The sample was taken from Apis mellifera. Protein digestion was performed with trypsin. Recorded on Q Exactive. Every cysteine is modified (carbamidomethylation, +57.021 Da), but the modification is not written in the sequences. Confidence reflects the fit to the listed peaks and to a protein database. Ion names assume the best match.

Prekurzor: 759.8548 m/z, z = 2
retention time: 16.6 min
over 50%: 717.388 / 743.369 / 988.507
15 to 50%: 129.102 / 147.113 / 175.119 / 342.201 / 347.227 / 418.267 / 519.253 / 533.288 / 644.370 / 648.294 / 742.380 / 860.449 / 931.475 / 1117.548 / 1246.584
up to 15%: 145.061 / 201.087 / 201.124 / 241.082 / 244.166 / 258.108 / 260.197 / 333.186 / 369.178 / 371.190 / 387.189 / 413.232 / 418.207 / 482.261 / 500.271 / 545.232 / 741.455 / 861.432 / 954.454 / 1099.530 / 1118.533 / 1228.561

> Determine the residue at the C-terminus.
Residue: arginine (R).

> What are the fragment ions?
175.119 [y1 +R]; 418.207 [y4 +GGE]; 519.253 [y5 +T]; 648.294 [y6 +E]; 860.449 [y8 +VL]; 931.475 [y9 +A]; 988.507 [y10 +G]; 1117.548 [y11 +E]; 1246.584 [y12 +E]; 145.061 [b2 +SG]; 743.369 [y7-H2O]; 1099.530 [y11-H2O]; 258.108 [internal QE]; 342.201 [internal VLE]

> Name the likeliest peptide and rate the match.
SGQEEGAVLETGGER
Estimated probability: 99%

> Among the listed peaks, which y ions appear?
y1, y4, y5, y6, y8, y9, y10, y11 and y12.

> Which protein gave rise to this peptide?
Retinal dehydrogenase 1 (LOC408559, A0A7M7TEV4), residues 350 to 364.

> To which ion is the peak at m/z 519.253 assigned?
m/z 519.253 is labelled y5, which refers to the last 5 residues (TGGER), charge 1+.

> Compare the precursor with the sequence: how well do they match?
theoretical_mz=759.8552; error=-0.5 ppm.